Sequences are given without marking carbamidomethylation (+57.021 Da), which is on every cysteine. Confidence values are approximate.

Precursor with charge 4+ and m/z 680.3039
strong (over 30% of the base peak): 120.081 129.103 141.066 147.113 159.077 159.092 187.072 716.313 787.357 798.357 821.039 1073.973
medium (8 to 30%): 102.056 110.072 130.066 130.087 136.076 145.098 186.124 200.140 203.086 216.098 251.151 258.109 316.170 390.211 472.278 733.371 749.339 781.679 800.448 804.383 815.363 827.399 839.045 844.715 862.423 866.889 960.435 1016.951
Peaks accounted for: 187.072 b(2) | 159.077 a(2) | 1073.973 y(17) 2+ | 147.113 y(1) | 798.357 y(13) 2+ | 159.092 imm(W) | 129.103 y(1)-H2O | 821.039 y(20) 3+ | 716.313 y(17) 3+ | 787.357 y(19) 3+ | 866.889 y(14) 2+ | 110.072 imm(H) | 749.339 y(18) 3+ | 216.098 internal TN | 258.109 b(3) | 844.715 y(21) 3+ | 130.087 y(1)-NH3 | 102.056 imm(E) | 1016.951 y(16) 2+
Possible identities:
1. ADATNVNNWHWTERDASNWSTDK	0.90
Modified residues: none
Molecular formula: C116H164N36O41
Theoretical neutral mass: 2717.1855 Da
Matched intensity: 58%
Bond coverage: 9 of 22
Source protein: Activator of 90 kDa heat shock protein ATPase homolog 1 (AHSA1, O95433)
Protein positions: 17-39
Organism: Homo sapiens
Precursor neutral mass: 2717.186 Da

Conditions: Taxon: Homo sapiens. The sample: material: cell line; strain: TOV112D. Enzyme used for proteolysis: trypsin. Method used for fragmentation: HCD.